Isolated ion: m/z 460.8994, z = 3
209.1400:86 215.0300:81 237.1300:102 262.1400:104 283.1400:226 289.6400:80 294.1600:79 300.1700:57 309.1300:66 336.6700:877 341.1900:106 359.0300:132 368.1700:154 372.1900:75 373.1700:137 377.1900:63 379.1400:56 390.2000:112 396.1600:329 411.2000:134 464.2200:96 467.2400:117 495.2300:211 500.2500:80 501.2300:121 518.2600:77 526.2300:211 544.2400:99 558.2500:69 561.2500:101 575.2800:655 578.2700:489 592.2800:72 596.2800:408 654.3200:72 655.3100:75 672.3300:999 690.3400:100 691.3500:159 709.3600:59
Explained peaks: 262.1400 y2+, 390.2000 y3+, 518.2600 y4+, 575.2800 y5+, 672.3300 y6+, 336.6700 y6++, 396.1600 b4+, 495.2300 b5+, 596.2800 b6+, 709.3600 b7+, 372.1900 y3-H2O+, 373.1700 y3-NH3+, 500.2500 y4-H2O+, 501.2300 y4-NH3+, 558.2500 y5-NH3+, 654.3200 y6-H2O+, 655.3100 y6-NH3+, 379.1400 b4-NH3+, 578.2700 b6-H2O+, 289.6400 b6-H2O++, 691.3500 b7-H2O+, 368.1700 a4+, 467.2400 a5+, 283.1400 internal PGQ, 309.1300 internal NGH, 411.2000 internal PGQQ, 526.2300 internal PGQQD
Proposed peptide: SNGHVTIPGQQDK (prob. 99%)
Mods: none
Mass error: -2.1 ppm
Matched intensity: 84%
Bonds covered: 8 of 12
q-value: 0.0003
From protein: Myosin-9 (Myh9, Q62812)
Location: 304-316
Organism: Rattus norvegicus
Observed mass: 1379.676 Da
Cleavage: one end was not made by the enzyme

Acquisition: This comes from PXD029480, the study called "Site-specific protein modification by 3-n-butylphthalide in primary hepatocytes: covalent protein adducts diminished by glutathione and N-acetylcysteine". Species of origin: Rattus norvegicus. Proteolysis was carried out with trypsin. Note that the instrument was Q Exactive HF-X.